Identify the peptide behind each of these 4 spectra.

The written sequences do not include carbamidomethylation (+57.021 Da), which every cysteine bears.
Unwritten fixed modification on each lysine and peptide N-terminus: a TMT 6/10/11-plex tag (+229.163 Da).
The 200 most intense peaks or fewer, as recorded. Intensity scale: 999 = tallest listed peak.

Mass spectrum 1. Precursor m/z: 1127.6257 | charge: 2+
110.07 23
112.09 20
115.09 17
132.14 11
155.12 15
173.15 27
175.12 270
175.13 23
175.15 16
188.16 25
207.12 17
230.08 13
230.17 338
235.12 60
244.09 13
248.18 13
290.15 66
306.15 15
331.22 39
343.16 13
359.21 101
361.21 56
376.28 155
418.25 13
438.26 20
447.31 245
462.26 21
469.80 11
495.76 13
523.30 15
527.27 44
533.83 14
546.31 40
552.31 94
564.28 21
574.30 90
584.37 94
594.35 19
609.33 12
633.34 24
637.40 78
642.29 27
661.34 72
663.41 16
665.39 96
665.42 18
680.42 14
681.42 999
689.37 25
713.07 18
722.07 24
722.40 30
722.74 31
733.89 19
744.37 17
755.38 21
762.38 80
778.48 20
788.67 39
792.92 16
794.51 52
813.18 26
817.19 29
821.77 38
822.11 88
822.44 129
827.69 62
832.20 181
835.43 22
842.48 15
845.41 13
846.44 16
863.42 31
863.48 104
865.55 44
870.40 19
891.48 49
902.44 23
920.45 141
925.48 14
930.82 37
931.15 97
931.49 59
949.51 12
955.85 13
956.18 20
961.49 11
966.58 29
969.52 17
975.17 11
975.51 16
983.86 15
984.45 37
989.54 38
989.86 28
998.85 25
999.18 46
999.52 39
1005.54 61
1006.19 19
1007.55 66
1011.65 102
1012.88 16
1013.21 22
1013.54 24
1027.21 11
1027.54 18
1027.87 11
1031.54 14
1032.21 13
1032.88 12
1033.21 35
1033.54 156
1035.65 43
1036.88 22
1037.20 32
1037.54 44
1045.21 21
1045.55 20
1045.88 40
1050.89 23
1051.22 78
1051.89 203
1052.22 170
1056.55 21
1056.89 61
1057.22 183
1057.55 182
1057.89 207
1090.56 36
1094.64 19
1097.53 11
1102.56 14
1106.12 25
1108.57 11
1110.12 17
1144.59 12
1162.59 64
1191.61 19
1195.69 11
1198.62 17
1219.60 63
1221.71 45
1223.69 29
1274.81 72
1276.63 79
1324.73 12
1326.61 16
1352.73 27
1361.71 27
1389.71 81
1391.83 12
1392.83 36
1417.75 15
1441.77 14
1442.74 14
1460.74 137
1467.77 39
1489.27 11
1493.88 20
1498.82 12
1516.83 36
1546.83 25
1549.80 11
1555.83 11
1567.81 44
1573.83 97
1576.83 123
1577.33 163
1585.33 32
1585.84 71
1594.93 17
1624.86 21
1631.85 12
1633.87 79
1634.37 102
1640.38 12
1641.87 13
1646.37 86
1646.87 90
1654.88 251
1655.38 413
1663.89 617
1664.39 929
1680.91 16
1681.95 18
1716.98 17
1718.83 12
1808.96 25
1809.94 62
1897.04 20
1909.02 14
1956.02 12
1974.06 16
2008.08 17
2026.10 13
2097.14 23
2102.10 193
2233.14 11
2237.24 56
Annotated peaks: imm. H (110.07), tag ion (230.17), GEG internal (244.09), PHA internal (306.15), a1+ (331.22), b1+ (359.21), y1+ (376.28), a2+ (418.25), y2+ (447.31), a3+ (546.31), b3+ (574.30), y3+ (584.37), a4+ (633.34), b4+ (661.34), y4-H2O+ (663.41), y4+ (681.42), b5-H2O+ (744.37), b5+ (762.38), y5+ (794.51), b6-H2O+ (845.41), y6+ (865.55), b7-H2O+ (902.44), b7+ (920.45), b17-NH3++ (931.49), a8+ (1005.54), b8+ (1033.54), y8+ (1035.65), b9+ (1090.56), a10+ (1191.61), b10+ (1219.60), y10+ (1221.71), b11+ (1276.63), a12+ (1361.71), b12+ (1389.71), y12+ (1391.83), b13-H2O+ (1442.74), b13+ (1460.74), b14-H2O+ (1555.83), b14+ (1573.83)
Ranked matches:
#1 ESQSTTGIGEGIAIPHAK, probability 99%

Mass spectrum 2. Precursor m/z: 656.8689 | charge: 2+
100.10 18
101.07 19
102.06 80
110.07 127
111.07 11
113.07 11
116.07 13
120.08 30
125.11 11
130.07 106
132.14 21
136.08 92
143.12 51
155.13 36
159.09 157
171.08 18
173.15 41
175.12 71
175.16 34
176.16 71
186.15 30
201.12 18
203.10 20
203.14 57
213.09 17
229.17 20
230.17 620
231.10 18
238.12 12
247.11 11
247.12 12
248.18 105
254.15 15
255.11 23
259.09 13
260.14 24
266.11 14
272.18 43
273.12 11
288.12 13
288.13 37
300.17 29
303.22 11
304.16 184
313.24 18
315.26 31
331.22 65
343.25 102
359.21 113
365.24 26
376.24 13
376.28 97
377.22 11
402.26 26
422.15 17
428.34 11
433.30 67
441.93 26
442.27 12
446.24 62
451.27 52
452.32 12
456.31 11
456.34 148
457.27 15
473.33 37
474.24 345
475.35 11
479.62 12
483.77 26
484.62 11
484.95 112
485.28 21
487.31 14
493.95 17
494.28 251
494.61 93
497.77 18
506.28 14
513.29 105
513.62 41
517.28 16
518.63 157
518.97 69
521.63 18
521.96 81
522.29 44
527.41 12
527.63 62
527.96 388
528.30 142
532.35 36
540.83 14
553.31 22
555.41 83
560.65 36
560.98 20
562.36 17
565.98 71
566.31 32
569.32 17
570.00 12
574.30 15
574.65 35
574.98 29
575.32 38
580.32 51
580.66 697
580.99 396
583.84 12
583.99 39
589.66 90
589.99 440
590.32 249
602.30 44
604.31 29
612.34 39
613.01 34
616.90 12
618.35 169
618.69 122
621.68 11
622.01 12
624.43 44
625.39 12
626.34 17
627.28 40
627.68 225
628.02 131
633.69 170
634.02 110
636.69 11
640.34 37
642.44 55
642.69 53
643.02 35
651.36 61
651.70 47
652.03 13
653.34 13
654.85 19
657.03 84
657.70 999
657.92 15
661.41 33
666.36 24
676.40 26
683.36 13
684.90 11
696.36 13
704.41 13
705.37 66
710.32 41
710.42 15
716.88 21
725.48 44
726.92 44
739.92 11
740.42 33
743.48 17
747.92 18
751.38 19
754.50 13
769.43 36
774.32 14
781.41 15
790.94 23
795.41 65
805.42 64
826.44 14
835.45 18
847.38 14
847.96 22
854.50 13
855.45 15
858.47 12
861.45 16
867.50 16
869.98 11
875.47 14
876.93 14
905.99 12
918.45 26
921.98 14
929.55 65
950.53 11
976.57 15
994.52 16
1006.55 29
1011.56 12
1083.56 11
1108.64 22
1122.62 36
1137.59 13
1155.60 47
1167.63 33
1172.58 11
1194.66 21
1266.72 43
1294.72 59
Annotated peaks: imm. F (120.08), imm. W (159.09), tag ion (230.17), a1+ (303.22), b1+ (331.22), y1+ (376.28), b2+ (446.24), b3+ (517.28), y2+ (562.36), b4+ (604.31), b5+ (751.38), y5+ (867.50)
Ranked matches:
#1 TDASFWK, probability 90%

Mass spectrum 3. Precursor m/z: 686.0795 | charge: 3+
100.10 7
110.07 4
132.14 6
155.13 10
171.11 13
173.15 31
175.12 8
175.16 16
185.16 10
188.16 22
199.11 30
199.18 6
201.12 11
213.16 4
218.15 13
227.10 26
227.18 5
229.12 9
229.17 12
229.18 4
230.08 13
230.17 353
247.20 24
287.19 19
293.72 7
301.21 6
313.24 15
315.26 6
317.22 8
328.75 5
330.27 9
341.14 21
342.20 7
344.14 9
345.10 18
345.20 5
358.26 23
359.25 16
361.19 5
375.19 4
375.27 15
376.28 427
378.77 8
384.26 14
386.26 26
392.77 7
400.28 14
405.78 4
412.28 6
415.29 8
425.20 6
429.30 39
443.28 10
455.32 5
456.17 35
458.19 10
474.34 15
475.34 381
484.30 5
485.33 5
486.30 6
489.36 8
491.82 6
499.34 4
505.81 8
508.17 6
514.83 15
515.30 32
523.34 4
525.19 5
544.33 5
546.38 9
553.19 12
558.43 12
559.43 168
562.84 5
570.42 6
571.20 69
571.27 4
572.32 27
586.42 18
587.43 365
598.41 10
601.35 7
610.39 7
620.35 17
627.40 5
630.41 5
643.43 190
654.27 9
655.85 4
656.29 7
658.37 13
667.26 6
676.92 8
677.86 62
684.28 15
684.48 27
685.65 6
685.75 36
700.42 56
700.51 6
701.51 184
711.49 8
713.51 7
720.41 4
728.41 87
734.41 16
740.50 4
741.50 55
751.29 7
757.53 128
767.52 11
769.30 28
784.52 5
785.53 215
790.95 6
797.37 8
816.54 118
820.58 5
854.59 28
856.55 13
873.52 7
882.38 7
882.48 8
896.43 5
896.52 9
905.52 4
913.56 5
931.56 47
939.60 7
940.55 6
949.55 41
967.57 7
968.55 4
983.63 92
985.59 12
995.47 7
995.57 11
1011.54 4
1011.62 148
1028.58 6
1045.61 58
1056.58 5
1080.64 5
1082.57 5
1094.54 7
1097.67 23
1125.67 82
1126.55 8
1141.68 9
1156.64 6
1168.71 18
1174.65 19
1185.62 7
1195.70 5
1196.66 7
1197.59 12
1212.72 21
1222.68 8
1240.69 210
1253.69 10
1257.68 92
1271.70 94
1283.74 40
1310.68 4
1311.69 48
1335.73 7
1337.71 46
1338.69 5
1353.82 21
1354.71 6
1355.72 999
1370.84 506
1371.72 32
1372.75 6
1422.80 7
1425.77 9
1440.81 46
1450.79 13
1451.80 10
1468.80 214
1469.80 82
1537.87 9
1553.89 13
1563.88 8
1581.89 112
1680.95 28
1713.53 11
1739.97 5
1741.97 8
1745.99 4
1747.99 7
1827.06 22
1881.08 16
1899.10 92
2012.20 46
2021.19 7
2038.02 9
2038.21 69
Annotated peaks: PT-CO internal (171.11), LV-CO internal (185.16), PT internal (199.11), IL-CO internal (199.18), DI-CO internal (201.12), LV internal (213.16), PE internal (227.10), IL internal (227.18), DI internal (229.12), ND internal (230.08), tag ion (230.17), PEN internal (341.14), DIL internal (342.20), DDI internal (344.14), NDD internal (345.10), y1-H2O+ (358.26), y1-NH3+ (359.25), y1+ (376.28), b3-H2O++ (384.26), PTPE internal (425.20), PEND internal (456.17), NDDI internal (458.19), y2+ (475.34), a1+ (559.43), y3-H2O+ (570.42), PENDD internal (571.20), b1+ (587.43), PTPEND internal (654.27), PENDDI internal (684.28), y4+ (701.51), a3+ (757.53), b3-H2O+ (767.52), b3+ (785.53), y5+ (816.54), y6-H2O+ (913.56), y6+ (931.56), a5+ (983.63), b5+ (1011.62), y7-NH3+ (1028.58), y7+ (1045.61), a6+ (1097.67), b6+ (1125.67), y8-H2O+ (1156.64), y8+ (1174.65), b7-H2O+ (1222.68), b7+ (1240.69), y9-H2O+ (1253.69), y9+ (1271.70), b8-H2O+ (1337.71), b8-NH3+ (1338.69), b8+ (1355.72), y10+ (1372.75), a9+ (1440.81), b9-H2O+ (1450.79), b9-H2O+ isotope (1451.80), b9+ (1468.80), b9+ isotope (1469.80), a10+ (1553.89), b10-H2O+ (1563.88), b10+ (1581.89), b11+ (1680.95)
Ranked matches:
#1 KPTPENDDILVK, probability 99%

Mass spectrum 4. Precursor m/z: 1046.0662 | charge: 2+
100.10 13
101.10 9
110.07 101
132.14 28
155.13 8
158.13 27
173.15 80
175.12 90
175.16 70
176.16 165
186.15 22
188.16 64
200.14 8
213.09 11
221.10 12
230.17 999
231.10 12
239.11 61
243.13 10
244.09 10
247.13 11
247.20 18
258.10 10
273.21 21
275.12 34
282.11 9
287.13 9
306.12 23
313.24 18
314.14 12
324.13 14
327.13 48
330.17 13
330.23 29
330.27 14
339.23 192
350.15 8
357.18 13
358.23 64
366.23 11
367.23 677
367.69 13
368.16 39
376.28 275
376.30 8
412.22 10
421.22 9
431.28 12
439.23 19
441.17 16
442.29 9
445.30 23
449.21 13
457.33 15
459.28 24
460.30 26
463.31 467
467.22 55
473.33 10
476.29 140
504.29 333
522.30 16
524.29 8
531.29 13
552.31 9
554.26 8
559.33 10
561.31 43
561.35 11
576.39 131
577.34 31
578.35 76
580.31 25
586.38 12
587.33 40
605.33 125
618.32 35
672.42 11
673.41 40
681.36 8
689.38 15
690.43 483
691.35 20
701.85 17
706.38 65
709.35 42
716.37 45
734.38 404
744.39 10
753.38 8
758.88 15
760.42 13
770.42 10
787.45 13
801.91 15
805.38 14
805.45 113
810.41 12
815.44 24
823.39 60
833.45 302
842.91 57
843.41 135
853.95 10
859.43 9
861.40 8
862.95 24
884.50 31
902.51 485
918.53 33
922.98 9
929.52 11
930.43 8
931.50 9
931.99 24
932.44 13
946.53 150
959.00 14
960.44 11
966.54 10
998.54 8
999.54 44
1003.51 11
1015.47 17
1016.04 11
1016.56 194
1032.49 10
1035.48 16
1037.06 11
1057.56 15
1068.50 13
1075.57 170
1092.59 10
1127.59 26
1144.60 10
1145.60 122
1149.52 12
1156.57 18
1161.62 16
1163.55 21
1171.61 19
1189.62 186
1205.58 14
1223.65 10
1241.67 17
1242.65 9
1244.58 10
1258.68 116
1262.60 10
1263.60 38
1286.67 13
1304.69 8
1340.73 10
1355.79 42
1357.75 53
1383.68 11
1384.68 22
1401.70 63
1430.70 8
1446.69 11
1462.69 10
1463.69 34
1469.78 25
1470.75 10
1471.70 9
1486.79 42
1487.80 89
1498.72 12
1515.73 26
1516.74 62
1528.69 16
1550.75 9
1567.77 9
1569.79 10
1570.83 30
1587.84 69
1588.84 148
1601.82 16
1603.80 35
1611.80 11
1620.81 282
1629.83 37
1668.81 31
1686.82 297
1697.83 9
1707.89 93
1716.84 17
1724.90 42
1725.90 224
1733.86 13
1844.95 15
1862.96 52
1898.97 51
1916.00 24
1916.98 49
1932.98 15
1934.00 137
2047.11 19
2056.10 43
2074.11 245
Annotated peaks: imm. H (110.07), PD internal (213.09), HT-H2O internal (221.10), tag ion (230.17), TE internal (231.10), HT internal (239.11), LE internal (243.13), EN internal (244.09), NPD internal (327.13), TEV internal (330.17), a1+ (339.23), HTE-H2O internal (350.15), LEN internal (357.18), b1+ (367.23), HTE internal (368.16), y1+ (376.28), NPDN internal (441.17), y2-H2O+ (445.30), y2+ (463.31), HTEV internal (467.22), a2+ (476.29), b2+ (504.29), y3+ (576.39), a3+ (577.34), b3-H2O+ (587.33), b3+ (605.33), y4-H2O+ (672.42), y4-NH3+ (673.41), y4+ (690.43), a4+ (706.38), b4-H2O+ (716.37), b4+ (734.38), y5-H2O+ (787.45), y5+ (805.45), b5-H2O+ (815.44), b5+ (833.45), y13-H2O++ (853.95), y13++ (862.95), y6-H2O+ (884.50), y6+ (902.51), a6+ (918.53), b6+ (946.53), y7-H2O+ (998.54), y7-NH3+ (999.54), y7+ (1016.56), prec-H2O++ (1037.06), b7-H2O+ (1057.56), b7+ (1075.57), y8-H2O+ (1127.59), y8+ (1145.60), a8+ (1161.62), b8-H2O+ (1171.61), b8+ (1189.62), y9+ (1258.68), b9+ (1286.67), y10-NH3+ (1340.73), y10+ (1357.75), b10-H2O+ (1383.68), b10-NH3+ (1384.68), b10+ (1401.70), y11+ (1486.79), b11+ (1515.73), y12+ (1587.84), b12-NH3+ (1611.80), b13-H2O+ (1697.83), y13+ (1724.90)
Ranked matches:
#1 HHTEVLENPDNISK, probability 99%

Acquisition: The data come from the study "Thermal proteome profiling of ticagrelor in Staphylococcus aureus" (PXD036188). The sample was obtained from Staphylococcus aureus. Two-dimensional thermal proteome profiling (temperature and ticagrelor concentration) was used to find proteins whose stability or abundance changes when Staphylococcus aureus lysate or live cells are exposed to the antiplatelet drug ticagrelor. This was part of a study of drug combinations in Gram-positive bacteria, where ticagrelor synergised with cationic antibiotics. The enzyme used for digestion was trypsin. Instrument = Q Exactive.